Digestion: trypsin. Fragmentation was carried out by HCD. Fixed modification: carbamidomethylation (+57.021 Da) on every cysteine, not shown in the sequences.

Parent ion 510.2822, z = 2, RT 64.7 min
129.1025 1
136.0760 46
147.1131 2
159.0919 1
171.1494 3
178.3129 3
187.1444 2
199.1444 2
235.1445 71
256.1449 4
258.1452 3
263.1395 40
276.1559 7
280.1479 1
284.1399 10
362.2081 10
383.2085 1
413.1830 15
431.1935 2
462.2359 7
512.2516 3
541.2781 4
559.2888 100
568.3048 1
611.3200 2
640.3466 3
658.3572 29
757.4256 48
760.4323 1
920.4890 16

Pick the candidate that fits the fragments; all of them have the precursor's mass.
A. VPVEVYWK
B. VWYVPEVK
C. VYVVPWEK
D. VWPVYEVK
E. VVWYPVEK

The answer is C.

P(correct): 99%
Assignments: 147.1131 [y1], 276.1559 [y2], 462.2359 [y3], 559.2888 [y4], 280.1479 [y4++], 658.3572 [y5], 757.4256 [y6], 920.4890 [y7], 263.1395 [b2], 362.2081 [b3], 129.1025 [y1-H2O], 258.1452 [y2-H2O], 541.2781 [y4-H2O], 640.3466 [y5-H2O], 235.1445 [a2], 171.1494 [internal-VV-CO], 199.1444 [internal-VV], 256.1449 [internal-PW-CO], 284.1399 [internal-PW], 383.2085 [internal-VPW], 413.1830 [internal-PWE], 512.2516 [internal-VPWE], 136.0760 [imm Y], 159.0919 [imm W]